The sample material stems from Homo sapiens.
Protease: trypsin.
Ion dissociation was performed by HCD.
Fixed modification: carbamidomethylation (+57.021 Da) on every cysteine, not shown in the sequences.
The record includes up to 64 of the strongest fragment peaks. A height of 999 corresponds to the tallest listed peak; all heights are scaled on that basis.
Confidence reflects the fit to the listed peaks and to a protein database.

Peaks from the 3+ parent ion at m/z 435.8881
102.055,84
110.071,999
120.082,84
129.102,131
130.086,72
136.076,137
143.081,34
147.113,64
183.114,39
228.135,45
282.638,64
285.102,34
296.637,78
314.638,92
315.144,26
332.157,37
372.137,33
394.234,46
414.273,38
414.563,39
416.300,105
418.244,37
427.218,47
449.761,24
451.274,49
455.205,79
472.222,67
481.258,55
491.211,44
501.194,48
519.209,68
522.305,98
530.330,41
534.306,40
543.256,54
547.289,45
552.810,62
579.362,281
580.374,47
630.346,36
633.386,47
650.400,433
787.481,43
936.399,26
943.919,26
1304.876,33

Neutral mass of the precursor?
1304.642 Da, obtained as 3 × (m/z − 1.00728).

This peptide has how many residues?
Peptide length = 10 residues.

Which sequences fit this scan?
HM(ox)SFHAYIRK (confidence 0.99)

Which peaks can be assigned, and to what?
{"110.071": "Imm-H", "120.082": "Imm-F", "129.102": "y1-H2O", "130.086": "y1-NH3", "136.076": "Imm-Y", "147.113": "y1", "285.102": "b2", "372.137": "b3", "394.234": "y6++", "416.300": "y3", "455.205": "b4-CH4SO", "491.211": "a4", "501.194": "b4-H2O", "519.209": "b4", "579.362": "y4", "650.400": "y5"}

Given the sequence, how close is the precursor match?
Computed m/z 435.8889, giving -1.8 ppm error.

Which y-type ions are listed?
y1, y3, y4, y5 and y6.

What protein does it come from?
Nuclear protein localization protein 4 homolog (NPLOC4, Q8TAT6), residues 161 to 170.